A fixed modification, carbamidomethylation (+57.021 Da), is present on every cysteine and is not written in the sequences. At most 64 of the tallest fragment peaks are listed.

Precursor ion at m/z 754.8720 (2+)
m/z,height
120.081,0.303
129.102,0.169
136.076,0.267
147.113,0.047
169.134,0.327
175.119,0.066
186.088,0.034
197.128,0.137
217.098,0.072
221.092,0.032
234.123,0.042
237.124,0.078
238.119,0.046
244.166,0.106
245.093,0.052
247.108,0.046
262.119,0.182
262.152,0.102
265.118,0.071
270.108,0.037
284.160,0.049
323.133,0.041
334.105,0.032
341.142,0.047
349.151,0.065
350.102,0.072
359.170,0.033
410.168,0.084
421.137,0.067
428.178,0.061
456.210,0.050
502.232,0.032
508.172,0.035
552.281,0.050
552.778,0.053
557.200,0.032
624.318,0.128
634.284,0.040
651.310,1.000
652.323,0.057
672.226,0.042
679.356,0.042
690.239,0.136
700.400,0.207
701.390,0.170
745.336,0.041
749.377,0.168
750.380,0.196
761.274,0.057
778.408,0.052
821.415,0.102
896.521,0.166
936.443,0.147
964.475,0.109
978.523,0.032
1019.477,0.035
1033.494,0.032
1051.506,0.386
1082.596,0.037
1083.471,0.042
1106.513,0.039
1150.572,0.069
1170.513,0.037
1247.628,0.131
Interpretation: FNPVSGEVNGTYPK
How sure: very strong
Also possible: none
Modifications: none; Precursor error: -0.8 ppm; Bonds covered: 7 of 13; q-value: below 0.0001; Residues whose order the peaks leave open: F1-N2, G6-E7, V8-Y12
Assigned peaks:
  147.11 y1
  244.17 y2
  778.41 y7
  964.48 y9
  1051.51 y10
  1150.57 y11
  1247.63 y12
  624.32 y12++
  262.12 b2
  359.17 b3
  129.10 y1-H2O
  1033.49 y10-H2O
  245.09 b2-NH3
  234.12 a2
  284.16 internal PVS
  120.08 immonium F
  136.08 immonium Y

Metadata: The sample analysed here came from Dicentrarchus labrax. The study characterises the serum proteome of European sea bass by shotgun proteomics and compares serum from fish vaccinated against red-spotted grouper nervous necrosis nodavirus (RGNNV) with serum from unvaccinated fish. Experimental condition: material: blood serum. Digestion of the proteins employed trypsin. The instrument was Orbitrap Exploris 480.